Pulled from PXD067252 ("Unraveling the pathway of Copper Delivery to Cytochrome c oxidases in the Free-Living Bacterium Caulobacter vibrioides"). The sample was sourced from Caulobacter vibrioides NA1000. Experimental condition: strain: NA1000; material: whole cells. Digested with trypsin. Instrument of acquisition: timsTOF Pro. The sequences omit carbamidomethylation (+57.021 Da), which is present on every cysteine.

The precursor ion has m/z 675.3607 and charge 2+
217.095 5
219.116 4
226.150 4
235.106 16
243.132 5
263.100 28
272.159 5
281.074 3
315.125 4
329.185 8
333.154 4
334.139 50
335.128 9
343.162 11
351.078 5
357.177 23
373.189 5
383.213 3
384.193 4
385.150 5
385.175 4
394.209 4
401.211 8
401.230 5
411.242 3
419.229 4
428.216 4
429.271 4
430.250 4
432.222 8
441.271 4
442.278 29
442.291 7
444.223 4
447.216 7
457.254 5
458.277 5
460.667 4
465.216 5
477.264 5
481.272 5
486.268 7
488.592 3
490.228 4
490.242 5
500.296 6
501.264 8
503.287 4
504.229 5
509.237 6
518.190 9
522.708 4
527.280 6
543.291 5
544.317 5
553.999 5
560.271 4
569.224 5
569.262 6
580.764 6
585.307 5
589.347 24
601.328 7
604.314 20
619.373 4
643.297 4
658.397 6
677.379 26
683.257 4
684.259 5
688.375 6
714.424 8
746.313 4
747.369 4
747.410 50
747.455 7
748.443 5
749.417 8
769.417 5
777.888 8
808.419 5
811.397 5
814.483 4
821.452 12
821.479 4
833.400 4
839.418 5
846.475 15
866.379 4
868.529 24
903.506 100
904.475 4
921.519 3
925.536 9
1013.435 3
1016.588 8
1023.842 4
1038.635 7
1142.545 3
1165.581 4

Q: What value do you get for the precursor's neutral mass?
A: M = (m/z − 1.00728) × 2 = 1348.707 Da.

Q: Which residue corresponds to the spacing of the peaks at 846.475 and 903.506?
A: With a residue mass of 57.021, glycine (G) matches the gap of 57.031.

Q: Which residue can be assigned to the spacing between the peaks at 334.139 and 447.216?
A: Spacing 113.077 -> leucine or isoleucine (L/I), residue mass 113.084.

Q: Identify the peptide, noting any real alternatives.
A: FDAIGVASFGPIR (99%)

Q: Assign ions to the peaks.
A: y4 at 442.278, y5 at 589.347, y7 at 747.410, y8 at 846.475, y9 at 903.506, y10 at 1016.588, y11^2 at 544.317, b2 at 263.100, b3 at 334.139, b4 at 447.216, b6-H2O at 585.307, a2 at 235.106, a4 at 419.229, internal DAIG at 357.177

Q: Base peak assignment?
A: m/z 903.506 is identified as y9, representing the last 9 residues (GVASFGPIR), charge 1+.

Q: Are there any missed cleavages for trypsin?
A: It has none.

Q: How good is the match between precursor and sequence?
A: Theory gives m/z 675.3642; the error is then -5.2 ppm.

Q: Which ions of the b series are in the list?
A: b2, b3 and b4.